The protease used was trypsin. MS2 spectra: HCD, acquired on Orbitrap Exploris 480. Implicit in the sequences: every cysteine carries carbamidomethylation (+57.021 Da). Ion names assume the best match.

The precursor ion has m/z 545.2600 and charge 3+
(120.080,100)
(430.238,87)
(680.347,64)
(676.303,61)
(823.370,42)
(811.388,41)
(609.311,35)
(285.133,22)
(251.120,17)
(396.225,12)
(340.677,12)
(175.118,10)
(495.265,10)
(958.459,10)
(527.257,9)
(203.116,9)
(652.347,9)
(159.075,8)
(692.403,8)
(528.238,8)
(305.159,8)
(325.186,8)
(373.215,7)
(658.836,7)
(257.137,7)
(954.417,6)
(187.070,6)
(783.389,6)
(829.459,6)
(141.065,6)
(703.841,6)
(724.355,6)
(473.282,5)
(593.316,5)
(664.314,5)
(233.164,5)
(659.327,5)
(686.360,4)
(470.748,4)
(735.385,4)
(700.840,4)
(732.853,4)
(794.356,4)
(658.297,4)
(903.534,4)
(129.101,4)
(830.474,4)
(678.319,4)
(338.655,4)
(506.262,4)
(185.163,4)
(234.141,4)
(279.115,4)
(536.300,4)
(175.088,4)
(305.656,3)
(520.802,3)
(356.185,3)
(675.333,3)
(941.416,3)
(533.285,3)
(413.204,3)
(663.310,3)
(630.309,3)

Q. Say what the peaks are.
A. y1 +R = 175.12, y3 +PT = 373.22, y4 +G = 430.24, y6 +MN(+0.98) = 676.30, y6++ = 338.66, y7 +F = 823.37, y8 +M = 954.42, b2 +HF = 285.13, b4 +PL = 495.27, b5 +N = 609.31, b5++ = 305.16, b6 +A = 680.35, b6++ = 340.68, b7 +M = 811.39, b8 +F = 958.46, y5-H2O = 527.26, y5-NH3 = 528.24, y6-H2O = 658.30, b7-NH3 = 794.36, a2 = 257.14, a7 = 783.39, int. MF-CO = 251.12, int. MF = 279.12, int. PLN = 325.19, imm(F) = 120.08

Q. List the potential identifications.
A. HFPLNAMFMN(+0.98)GPTR
Assignment confidence: very high, 99%

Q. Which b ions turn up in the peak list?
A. b2, b4, b5, b6, b7 and b8.